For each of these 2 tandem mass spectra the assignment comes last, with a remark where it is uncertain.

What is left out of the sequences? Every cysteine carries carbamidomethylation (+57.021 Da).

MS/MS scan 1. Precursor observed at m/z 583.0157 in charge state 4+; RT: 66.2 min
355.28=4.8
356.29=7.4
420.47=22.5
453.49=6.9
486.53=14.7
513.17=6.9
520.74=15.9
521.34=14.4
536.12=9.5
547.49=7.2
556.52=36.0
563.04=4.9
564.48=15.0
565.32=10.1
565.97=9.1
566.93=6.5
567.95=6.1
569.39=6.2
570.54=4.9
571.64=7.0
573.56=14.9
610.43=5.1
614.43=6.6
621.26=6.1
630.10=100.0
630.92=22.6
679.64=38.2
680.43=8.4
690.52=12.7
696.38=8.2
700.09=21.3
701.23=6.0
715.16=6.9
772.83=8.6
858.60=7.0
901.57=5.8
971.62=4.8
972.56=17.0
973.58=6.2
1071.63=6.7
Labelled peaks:
y9++: 520.74
y10++: 556.52
y11++: 630.10
y11+++: 420.47
y12++: 679.64
y13++: 715.16
y14++: 772.83
y16++: 858.60
y19+++: 696.38
b5: 614.43
b8: 901.57
b9: 972.56
b10: 1071.63
b10++: 536.12
b9 isotope: 973.58
Peptide call: IEEELGDN(deam)AVFAGENFHHGDK
Confidence: fair, 70%
Other candidates: IEEELGDNAVFAGEN(deam)FHHGDK (speculative, 10%); something else (speculative, 20%)

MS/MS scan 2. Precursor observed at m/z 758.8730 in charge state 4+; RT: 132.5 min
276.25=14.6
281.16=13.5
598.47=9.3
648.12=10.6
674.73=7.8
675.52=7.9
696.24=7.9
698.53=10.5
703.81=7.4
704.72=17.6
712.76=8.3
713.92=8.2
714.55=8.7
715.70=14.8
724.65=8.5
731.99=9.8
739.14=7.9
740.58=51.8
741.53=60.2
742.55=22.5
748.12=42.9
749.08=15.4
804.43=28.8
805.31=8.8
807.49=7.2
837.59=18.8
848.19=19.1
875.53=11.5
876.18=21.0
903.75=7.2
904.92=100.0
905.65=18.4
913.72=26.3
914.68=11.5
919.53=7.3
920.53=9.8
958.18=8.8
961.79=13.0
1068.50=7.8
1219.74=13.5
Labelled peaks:
y2: 276.25
y11++: 598.47
y12++: 648.12
y13++: 704.72
y14++: 748.12
y16++: 848.19
y18++: 961.79
y19+++: 674.73
y25+++: 904.92
y26+++: 958.18
b12++: 712.76
y14-H2O++: 739.14
Peptide call: CCSDVFNQVVKSISIVGSYVGNRADTR isolated at M+1
Confidence: tentative, 55%
Other candidates: CCSDVFN(deam)QVVKSISIVGSYVGNRADTR (speculative, 15%); CCSDVFNQ(deam)VVKSISIVGSYVGNRADTR (speculative, 10%); something else (speculative, 20%)

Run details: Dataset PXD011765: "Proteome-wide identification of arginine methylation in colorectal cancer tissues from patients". Sample organism: Homo sapiens. Conditions of this sample: material: colon tumour tissue, pooled from 10 patients; clinical group: colorectal cancer stage II and III. Digested with trypsin. Acquisition: CID on LTQ Orbitrap Velos. Low-resolution MS/MS; allow 0.5 m/z on fragment masses.